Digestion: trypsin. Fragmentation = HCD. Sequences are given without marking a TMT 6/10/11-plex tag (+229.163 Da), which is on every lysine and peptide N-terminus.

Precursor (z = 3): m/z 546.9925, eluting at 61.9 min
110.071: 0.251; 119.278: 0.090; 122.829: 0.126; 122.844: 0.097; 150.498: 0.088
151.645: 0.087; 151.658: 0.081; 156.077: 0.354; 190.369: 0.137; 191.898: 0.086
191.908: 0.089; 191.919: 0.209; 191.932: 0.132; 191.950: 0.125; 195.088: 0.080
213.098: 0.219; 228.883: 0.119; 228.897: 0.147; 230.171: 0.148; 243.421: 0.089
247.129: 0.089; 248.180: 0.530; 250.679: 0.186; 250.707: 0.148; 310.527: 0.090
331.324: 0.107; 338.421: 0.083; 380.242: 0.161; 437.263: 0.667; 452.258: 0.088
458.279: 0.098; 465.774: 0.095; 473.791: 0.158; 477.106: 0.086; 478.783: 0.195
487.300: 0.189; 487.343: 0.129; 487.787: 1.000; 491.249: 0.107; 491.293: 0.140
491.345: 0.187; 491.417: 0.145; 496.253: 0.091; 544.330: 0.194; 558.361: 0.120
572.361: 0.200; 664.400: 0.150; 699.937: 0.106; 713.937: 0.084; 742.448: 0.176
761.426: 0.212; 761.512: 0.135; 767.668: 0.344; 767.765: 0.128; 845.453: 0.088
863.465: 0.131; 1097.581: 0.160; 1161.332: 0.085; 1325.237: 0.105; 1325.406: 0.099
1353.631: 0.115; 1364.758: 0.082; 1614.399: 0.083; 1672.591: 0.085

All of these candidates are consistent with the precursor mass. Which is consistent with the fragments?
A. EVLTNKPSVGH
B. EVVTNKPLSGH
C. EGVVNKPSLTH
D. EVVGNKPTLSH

EVLTNKPSVGH, candidate A. b and y ions with a match: 8 for A, 6 for B, 2 for C and 3 for D.

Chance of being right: 0.99
Annotation: 110.071 (immonium H) | 156.077 (y1+) | 195.088 (y2-H2O+) | 213.098 (y2+) | 230.171 (intact tag) | 458.279 (b2+) | 496.253 (y5+) | 572.361 (b6++) | 664.400 (b8++) | 713.937 (b9++) | 742.448 (b10++)